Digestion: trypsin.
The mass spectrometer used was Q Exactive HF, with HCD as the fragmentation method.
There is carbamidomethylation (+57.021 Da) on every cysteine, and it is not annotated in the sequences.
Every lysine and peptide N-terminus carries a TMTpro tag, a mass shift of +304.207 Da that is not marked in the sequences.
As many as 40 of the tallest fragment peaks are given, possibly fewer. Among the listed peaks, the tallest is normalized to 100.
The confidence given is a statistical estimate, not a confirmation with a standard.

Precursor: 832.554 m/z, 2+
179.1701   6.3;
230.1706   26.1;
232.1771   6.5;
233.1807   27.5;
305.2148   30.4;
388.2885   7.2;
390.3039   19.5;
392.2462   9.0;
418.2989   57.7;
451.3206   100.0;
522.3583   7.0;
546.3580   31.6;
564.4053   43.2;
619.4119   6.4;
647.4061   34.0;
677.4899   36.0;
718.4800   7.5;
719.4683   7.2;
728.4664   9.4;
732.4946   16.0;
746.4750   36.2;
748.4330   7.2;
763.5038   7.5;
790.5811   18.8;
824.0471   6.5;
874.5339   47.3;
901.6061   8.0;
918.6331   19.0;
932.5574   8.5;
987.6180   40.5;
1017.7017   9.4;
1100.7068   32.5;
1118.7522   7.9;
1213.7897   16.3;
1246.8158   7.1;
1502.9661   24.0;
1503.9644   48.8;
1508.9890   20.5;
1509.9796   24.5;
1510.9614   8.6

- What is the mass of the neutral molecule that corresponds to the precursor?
  That works out to 1663.093 Da: (m/z − 1.00728) × 2.

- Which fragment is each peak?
  y1 +K 451.3206
y2 +I 564.4053
y3 +L 677.4899
y4 +L 790.5811
y5 +Q 918.6331
y6 +V 1017.7017
y7 +T 1118.7522
y8 +Q 1246.8158
b1 +L 418.2989
b2 +Q 546.3580
b3 +T 647.4061
b4 +V 746.4750
b5 +Q 874.5339
b6 +L 987.6180
b7 +L 1100.7068
b8 +I 1213.7897
y5-NH3 901.6061
b4-H2O 728.4664
a1 390.3039
a3 619.4119
a4 718.4800
parent-NH3 2+ 824.0471
cleaved tag 305.2148

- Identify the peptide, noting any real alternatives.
  1. LQTVQLLIK - 99%

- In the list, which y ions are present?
  y1, y2, y3, y4, y5, y6, y7 and y8.

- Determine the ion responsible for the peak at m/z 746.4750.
  Ion: b4. m/z: 746.4750. Corresponds to the first 4 residues (LQTV), charge 1+.